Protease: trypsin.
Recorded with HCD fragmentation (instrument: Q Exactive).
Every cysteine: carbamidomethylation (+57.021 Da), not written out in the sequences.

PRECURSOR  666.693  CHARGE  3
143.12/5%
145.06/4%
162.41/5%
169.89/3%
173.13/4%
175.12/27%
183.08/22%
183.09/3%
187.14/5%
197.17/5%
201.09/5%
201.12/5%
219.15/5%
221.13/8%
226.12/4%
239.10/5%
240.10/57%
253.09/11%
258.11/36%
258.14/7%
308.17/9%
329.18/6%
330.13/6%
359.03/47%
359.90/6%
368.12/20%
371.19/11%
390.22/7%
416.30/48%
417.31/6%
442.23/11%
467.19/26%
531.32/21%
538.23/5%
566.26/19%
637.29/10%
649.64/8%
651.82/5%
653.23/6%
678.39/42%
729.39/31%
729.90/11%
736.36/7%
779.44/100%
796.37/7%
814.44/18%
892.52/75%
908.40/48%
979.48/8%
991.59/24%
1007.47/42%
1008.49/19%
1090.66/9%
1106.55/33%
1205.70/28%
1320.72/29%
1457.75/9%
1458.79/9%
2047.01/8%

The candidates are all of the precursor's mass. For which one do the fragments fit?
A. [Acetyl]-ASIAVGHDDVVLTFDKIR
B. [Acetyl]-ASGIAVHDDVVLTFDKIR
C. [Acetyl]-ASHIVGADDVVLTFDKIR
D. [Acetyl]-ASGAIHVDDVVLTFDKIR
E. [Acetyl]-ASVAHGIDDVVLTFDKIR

B
The counts of b and y ions that match are 17 for A, 21 for B, 16 for C, 17 for D and 17 for E.

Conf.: 0.99
Identified fragments: 145.06 is int. SG; 175.12 is y1; 183.08 is b2-H2O; 201.09 is b2; 240.10 is b3-H2O; 253.09 is int. HD; 258.11 is b3; 258.14 is int. SGI; 308.17 is int. AVH; 329.18 is int. SGIA; 330.13 is int. DDV; 368.12 is int. HDD; 371.19 is b4; 390.22 is y6 2+; 416.30 is y3; 442.23 is b5; 467.19 is int. VHDD; 531.32 is y4; 678.39 is y5; 729.39 is y12 2+; 779.44 is y6; 814.44 is y14 2+; 892.52 is y7; 908.40 is b9; 979.48 is a10; 991.59 is y8; 1007.47 is b10; 1090.66 is y9; 1106.55 is b11; 1205.70 is y10; 1320.72 is y11; 1457.75 is y12